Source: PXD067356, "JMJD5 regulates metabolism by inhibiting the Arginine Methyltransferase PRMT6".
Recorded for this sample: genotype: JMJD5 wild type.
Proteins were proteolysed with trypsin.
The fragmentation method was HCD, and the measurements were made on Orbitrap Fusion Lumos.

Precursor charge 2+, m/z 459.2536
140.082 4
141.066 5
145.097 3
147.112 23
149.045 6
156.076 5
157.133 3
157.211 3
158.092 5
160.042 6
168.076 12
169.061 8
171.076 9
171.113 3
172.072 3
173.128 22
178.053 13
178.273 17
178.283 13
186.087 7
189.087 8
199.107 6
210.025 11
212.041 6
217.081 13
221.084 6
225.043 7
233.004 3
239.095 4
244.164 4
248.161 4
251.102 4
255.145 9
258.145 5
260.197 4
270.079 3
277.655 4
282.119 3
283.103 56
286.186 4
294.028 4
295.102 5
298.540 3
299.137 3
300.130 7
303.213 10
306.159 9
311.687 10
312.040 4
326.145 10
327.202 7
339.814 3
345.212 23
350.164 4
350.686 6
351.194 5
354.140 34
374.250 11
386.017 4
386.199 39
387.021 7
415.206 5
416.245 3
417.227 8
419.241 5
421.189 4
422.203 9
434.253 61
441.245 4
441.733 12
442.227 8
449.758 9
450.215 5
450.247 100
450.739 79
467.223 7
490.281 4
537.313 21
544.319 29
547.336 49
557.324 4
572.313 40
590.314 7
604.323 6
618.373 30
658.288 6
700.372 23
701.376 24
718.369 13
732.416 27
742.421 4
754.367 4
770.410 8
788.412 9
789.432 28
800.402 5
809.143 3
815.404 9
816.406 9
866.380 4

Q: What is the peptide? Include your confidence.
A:
1. QGNAIMRK, probability 0.99

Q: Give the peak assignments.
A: y1 at 147.112; y2 at 303.213; y3 at 434.253; y4 at 547.336; y5 at 618.373; y6 at 732.416; y7 at 789.432; b2 at 186.087; b3 at 300.130; b7++ at 386.199; y2-NH3 at 286.186; y3-H2O at 416.245; y3-NH3 at 417.227; b2-H2O at 168.076; b2-NH3 at 169.061; b3-H2O at 282.119; b3-NH3 at 283.103; b4-NH3 at 354.140; b5-NH3 at 467.223; b7-NH3 at 754.367; a2 at 158.092; p-H2O++ at 450.247; p-NH3++ at 450.739; GN internal at 172.072
Another precursor seems to contribute: TDYYARK (2+), giving b2 at 217.081; y3 at 374.250; y4 at 537.313; y5 at 700.372; y6 at 815.404